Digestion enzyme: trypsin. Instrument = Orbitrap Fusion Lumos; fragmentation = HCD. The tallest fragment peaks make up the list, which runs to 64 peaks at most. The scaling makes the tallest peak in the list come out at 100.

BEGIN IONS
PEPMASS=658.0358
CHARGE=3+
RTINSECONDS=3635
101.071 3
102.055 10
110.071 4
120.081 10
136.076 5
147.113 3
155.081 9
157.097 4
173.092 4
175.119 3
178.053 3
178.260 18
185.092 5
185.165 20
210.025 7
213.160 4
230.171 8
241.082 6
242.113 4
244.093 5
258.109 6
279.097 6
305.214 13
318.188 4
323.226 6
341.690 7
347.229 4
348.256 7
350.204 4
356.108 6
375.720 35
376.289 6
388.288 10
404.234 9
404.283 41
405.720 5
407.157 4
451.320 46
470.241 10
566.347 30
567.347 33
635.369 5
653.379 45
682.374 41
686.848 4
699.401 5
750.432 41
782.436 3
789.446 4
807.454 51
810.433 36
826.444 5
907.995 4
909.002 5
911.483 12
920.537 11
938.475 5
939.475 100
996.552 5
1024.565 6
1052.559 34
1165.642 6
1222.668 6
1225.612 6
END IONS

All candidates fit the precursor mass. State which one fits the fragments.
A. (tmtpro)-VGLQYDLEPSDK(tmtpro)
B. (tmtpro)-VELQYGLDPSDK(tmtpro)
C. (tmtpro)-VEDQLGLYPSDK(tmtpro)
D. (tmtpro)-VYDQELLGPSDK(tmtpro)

(tmtpro)-VYDQELLGPSDK(tmtpro), labeled D. Matched ions (b and y): 7 for A, 7 for B, 7 for C and 16 for D.

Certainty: 99%
Peaks accounted for:
m/z 101.071: immonium Q
m/z 102.055: immonium E
m/z 136.076: immonium Y
m/z 155.081: int GP
m/z 157.097: int PS-CO
m/z 185.092: int PS
m/z 242.113: int GPS
m/z 244.093: int DQ
m/z 258.109: int QE
m/z 279.097: int YD
m/z 305.214: cleaved tag
m/z 318.188: y3-H2O++
m/z 375.720: y4++
m/z 376.289: a1
m/z 404.234: y5++
m/z 404.283: b1
m/z 407.157: int YDQ
m/z 451.320: y1
m/z 566.347: y2
m/z 567.347: b2
m/z 635.369: y3-H2O
m/z 653.379: y3
m/z 682.374: b3
m/z 750.432: y4
m/z 782.436: a4
m/z 789.446: y5-H2O
m/z 807.454: y5
m/z 810.433: b4
m/z 911.483: a5
m/z 920.537: y6
m/z 939.475: b5
m/z 1024.565: a6
m/z 1052.559: b6
m/z 1165.642: b7
m/z 1222.668: b8